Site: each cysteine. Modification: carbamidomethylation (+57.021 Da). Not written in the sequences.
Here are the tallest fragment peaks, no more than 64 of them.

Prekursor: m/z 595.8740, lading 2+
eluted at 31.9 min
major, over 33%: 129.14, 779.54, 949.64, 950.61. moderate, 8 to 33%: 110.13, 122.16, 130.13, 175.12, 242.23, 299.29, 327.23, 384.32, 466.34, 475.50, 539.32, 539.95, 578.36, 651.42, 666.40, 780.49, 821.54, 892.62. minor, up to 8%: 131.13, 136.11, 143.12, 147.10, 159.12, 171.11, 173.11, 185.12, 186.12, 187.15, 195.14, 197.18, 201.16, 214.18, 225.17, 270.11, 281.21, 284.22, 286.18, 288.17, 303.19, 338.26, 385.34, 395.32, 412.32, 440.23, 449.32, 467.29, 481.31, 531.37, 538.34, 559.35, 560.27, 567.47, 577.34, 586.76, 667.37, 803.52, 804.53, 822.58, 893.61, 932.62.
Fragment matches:
- 129.14: y1-H2O
- 136.11: imm Y
- 147.10: y1
- 214.18: a2
- 225.17: b2-NH3
- 242.23: b2
- 281.21: b3-H2O
- 286.18: y2-NH3
- 299.29: b3
- 303.19: y2
- 384.32: a4
- 395.32: b4-NH3
- 412.32: b4
- 449.32: y3-NH3
- 466.34: y3
- 467.29: y3 iso1
- 475.50: y8 2+
- 539.32: y9 2+
- 577.34: y4-H2O
- 578.36: y4-NH3
- 666.40: y5
- 667.37: y5 iso1
- 779.54: y6
- 780.49: y6 iso1
- 892.62: y7
- 893.61: y7 iso1
- 932.62: y8-NH3
- 949.64: y8
- 950.61: y8 iso1
Likeliest peptide: LKGILAEYRK
Confidence in the match: 0.99
Mods: none
Elemental formula: C55H95N15O14
Matched intensity: 68%
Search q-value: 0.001
Organism: Trypanosoma brucei
Residues the ladder does not order: A6-E7

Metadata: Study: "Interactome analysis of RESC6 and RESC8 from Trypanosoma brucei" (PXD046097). Sample origin: Trypanosoma brucei. Sample details: strain: procyclic form 29-13; material: mitochondrial extract; extract: streptavidin pulldown of biotinylated proteins; genotype: parental (no TurboID). The digestion used trypsin. Fragmentation by HCD; spectra measured on Orbitrap Fusion Lumos. The fragment scans are low resolution (about ±0.5 m/z).